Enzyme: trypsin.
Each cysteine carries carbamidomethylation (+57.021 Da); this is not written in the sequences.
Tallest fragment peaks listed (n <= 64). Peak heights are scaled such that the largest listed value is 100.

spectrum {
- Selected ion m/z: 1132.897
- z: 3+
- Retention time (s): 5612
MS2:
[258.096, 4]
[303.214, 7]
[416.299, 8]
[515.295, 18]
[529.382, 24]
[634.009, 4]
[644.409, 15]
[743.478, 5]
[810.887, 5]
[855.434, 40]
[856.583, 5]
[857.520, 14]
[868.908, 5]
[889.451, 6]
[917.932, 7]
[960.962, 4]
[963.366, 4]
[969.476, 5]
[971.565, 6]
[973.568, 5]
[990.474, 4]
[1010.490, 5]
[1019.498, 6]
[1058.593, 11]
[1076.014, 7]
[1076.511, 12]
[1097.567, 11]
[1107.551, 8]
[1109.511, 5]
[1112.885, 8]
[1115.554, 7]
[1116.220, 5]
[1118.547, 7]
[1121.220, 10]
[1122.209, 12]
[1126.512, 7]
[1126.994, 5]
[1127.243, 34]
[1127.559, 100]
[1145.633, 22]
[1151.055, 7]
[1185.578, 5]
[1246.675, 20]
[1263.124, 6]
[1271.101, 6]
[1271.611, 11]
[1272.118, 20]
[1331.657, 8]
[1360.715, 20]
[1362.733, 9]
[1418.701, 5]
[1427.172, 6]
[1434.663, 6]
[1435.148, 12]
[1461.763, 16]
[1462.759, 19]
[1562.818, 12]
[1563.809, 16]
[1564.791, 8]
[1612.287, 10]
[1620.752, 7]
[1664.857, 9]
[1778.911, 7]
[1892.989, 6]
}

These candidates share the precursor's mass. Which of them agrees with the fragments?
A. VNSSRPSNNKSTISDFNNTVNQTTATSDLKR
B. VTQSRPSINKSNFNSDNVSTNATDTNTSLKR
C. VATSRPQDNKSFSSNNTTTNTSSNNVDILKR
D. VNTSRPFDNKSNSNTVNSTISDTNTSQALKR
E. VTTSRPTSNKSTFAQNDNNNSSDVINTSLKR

C, VATSRPQDNKSFSSNNTTTNTSSNNVDILKR.

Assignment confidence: 99%
Peak annotations:
303.214	y_2
416.299	y_3
529.382	y_4
644.409	y_5
743.478	y_6
857.520	y_7
971.565	y_8
1058.593	y_9
1145.633	y_10
1246.675	y_11
1360.715	y_12
1461.763	y_13
1562.818	y_14
889.451	y_16++
1271.611	y_23++
515.295	b_5
855.434	b_8
969.476	b_9
1097.567	b_10
1331.657	b_12
1418.701	b_13
917.932	b_17++
1076.014	b_20++
1126.512	b_21++
1434.663	b_27++
1263.124	y_23-NH3++
1010.490	b_19-NH3++
1076.511	b_20++ 13C
1272.118	y_23++ 13C
1462.759	y_13 13C
1563.809	y_14 13C